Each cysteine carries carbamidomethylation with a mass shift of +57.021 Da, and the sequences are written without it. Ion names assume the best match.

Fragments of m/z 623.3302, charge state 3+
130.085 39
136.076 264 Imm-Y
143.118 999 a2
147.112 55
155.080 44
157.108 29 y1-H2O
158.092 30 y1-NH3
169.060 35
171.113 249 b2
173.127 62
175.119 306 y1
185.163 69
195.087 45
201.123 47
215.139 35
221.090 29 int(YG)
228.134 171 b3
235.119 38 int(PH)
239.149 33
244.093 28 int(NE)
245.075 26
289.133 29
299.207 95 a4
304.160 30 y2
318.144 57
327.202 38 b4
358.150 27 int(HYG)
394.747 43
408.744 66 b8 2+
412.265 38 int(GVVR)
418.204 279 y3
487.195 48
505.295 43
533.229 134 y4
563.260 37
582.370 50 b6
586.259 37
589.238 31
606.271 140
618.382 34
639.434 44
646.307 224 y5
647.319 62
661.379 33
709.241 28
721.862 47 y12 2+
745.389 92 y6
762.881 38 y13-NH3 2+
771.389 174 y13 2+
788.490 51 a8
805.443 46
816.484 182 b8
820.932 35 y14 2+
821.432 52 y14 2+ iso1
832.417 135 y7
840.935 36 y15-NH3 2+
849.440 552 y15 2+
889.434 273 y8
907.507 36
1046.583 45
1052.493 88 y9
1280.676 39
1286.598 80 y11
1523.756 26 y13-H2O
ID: GLGVVRPHYGSVLDNER [99%]
Mods: none
Explained intensity: 79%
Cleavages seen: 14 of 16
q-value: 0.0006
Observed mass: 1866.969 Da
Order taken from the database: G1-L2, P7-H8

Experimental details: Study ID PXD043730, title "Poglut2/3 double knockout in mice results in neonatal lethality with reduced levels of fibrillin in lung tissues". Origin (species): Mus musculus. Conditioned serum-free medium (acetone precipitated) or decellularized ECM (urea scraped); reduced with TCEP, alkylated with iodoacetamide, trypsin digested, C18 ZipTip desalted; nanoLC C18 90 min gradient, Q Exactive Plus, positive mode, top-10 HCD DDA. The proteins underwent trypsin digestion. Fragmentation by HCD.